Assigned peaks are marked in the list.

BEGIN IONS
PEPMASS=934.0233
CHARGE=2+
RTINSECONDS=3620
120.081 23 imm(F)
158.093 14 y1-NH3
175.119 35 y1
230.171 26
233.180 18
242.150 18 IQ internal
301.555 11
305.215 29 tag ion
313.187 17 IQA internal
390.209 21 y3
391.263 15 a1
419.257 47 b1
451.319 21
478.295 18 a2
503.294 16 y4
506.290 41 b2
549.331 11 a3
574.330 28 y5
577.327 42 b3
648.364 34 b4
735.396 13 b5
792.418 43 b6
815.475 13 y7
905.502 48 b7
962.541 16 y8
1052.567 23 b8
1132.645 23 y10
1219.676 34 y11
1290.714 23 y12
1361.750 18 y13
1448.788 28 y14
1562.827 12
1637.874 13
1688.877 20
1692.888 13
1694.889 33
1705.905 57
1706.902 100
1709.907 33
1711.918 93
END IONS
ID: (tmtpro)-NSAASGLFIQAIQSR (confidence 99%)
Mods: a TMTpro tag on the N-terminus; Calculated mass: 1866.0284 Da; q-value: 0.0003; Measured neutral mass: 1866.032 Da; Stretches of unproven order: I9-Q10, Q13-S14

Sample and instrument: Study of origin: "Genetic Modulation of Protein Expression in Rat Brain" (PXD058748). The biological material was derived from Rattus norvegicus. Sample details: material: whole brain. The sample was digested using trypsin. Data were collected with HCD fragmentation on Orbitrap Fusion.